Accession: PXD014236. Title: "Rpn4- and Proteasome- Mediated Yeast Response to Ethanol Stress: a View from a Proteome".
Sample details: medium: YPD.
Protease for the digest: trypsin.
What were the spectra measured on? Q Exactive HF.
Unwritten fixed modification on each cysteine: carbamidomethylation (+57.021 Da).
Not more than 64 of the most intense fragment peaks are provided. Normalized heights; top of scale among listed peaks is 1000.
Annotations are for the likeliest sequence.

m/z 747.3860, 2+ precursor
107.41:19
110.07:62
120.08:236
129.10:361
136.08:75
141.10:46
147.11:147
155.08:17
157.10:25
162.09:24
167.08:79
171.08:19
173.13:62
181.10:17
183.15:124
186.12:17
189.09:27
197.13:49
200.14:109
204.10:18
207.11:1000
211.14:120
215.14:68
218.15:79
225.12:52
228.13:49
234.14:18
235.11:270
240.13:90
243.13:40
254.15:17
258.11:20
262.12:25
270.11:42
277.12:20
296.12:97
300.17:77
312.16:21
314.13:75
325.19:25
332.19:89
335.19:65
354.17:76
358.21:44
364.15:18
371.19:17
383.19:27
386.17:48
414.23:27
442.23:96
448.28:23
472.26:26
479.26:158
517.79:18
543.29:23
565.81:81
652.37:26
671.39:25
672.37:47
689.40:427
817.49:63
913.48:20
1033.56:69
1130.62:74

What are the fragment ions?
mz,ion
147.11,y1 +K
218.15,y2 +A
332.19,y3 +N
479.26,y4 +F
689.40,y6 +PI
817.49,y7 +K
1033.56,y9 +SE
1130.62,y10 +P
565.81,y10^2
235.11,b2 +SF
364.15,b3 +E
129.10,y1-18
200.14,y2-18
672.37,y6-17
207.11,a2
183.15,internal-PI-28
211.14,internal-PI
262.12,internal-FN
277.12,internal-FE
296.12,internal-EPS-18
314.13,internal-EPS
358.21,internal-PIF
442.23,internal-PSEK
472.26,internal-PIFN
543.29,internal-PIFNA
652.37,internal-PSEKPI
120.08,imm F

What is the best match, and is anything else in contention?
SFEPSEKPIFNAK 0.99

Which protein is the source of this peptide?
ATP synthase subunit gamma, mitochondrial (ATP3, P38077), residues 207 to 219.

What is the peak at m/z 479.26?
The signal at m/z 479.26 corresponds to y4, namely the last 4 residues (FNAK), charge 1+.